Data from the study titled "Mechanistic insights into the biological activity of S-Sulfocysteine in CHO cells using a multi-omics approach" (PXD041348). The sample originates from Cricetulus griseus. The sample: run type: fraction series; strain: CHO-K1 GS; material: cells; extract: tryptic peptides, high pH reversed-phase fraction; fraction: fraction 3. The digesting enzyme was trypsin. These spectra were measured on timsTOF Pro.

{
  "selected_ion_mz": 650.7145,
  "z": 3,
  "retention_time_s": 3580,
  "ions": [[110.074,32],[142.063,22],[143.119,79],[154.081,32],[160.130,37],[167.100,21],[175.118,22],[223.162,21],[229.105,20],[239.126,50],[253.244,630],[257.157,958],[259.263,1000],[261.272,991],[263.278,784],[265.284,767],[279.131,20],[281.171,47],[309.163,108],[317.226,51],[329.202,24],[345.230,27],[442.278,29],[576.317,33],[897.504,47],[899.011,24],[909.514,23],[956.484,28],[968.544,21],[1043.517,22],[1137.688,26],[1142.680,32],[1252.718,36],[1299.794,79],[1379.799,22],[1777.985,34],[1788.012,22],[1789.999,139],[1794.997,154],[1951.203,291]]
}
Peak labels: y1 175.118 | y3 345.230 | y4 442.278 | y8 956.484 | y9 1043.517 | b6 1252.718
Likeliest peptide: (+304.21)-K(+304.21)AVSEEQQPGLR [0.80]
Measured neutral mass: 1949.122 Da